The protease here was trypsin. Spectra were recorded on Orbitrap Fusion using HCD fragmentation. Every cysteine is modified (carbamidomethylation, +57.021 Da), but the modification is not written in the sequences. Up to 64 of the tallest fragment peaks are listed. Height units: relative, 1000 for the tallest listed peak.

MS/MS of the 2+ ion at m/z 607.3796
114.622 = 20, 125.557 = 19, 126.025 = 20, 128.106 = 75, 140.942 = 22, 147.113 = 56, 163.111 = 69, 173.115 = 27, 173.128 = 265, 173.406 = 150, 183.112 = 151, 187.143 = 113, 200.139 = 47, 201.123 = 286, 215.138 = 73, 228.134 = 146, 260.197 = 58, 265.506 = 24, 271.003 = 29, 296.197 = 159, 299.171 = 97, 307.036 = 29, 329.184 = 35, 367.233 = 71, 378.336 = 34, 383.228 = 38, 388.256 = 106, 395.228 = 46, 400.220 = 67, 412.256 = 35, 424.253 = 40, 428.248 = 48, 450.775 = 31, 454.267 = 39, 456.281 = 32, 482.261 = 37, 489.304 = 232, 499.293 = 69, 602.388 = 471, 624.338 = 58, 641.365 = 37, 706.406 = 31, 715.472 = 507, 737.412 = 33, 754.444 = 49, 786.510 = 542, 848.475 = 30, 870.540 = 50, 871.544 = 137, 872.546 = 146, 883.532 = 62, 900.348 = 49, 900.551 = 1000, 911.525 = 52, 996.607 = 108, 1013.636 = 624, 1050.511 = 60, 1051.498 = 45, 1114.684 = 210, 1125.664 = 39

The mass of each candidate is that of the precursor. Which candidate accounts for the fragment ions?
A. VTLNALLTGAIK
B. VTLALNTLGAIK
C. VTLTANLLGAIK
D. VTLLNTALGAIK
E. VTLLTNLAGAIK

Choice A, VTLNALLTGAIK. Series b and y, matched ions: 15 for A, 10 for B, 9 for C, 9 for D and 9 for E.

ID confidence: secure
Identified fragments: 147.11 = y1, 173.13 = a2, 183.11 = b2-H2O, 187.14 = internal TL-CO, 200.14 = internal LN-CO, 201.12 = b2, 215.14 = internal TL, 228.13 = internal LN, 260.20 = y2, 296.20 = b3-H2O, 299.17 = internal LNA, 329.18 = internal TLN, 388.26 = y4, 400.22 = internal TLNA, 412.26 = internal LNAL, 428.25 = b4, 450.78 = y9^2, 482.26 = b5-NH3, 489.30 = y5, 499.29 = b5, 602.39 = y6, 715.47 = y7, 786.51 = y8, 883.53 = b9, 900.55 = y9, 996.61 = y10-NH3, 1013.64 = y10, 1114.68 = y11